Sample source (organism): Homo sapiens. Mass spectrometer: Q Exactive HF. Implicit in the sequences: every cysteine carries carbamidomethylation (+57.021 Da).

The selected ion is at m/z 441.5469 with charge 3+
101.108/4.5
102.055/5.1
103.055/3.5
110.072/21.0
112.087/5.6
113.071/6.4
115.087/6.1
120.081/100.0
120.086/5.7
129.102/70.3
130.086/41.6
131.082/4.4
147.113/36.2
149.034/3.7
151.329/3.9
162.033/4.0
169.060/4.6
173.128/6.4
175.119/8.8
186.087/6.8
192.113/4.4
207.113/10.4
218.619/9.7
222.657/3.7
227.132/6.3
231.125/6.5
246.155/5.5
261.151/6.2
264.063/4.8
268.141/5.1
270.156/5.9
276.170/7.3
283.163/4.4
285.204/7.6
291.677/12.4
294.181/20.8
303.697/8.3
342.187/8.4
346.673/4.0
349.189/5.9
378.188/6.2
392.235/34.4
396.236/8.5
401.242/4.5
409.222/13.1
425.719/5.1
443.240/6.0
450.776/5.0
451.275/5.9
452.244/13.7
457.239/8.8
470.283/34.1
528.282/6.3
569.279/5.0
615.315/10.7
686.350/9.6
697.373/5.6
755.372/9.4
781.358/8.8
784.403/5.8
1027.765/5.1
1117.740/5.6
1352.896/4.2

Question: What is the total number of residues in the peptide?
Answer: The peptide has 11 residues.

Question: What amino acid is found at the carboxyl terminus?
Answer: Residue: lysine (K).

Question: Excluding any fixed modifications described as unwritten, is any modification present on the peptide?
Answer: Yes, specifically phosphorylation on S5.

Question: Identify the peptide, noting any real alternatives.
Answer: GQRKS(+79.97)ASSFFK (99%)

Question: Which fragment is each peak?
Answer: K immonium (101.108) | R-NH3 immonium (112.087) | F immonium (120.081) | y1-H2O (129.102) | y1-NH3 (130.086) | y1 (147.113) | b2-NH3 (169.060) | b2 (186.087) | b4-NH3(2+) (227.132) | b5-H3PO4(2+) (270.156) | y2-H2O (276.170) | internal-RK (285.204) | y2 (294.181) | b3 (342.187) | b7-H3PO4(2+) (349.189) | y7-H3PO4(2+) (378.188) | b4 (470.283) | y4 (528.282) | y9(2+) (569.279) | y5 (615.315) | y6 (686.350) | b7-H3PO4 (697.373) | y7-H3PO4 (755.372) | b8-H3PO4 (784.403)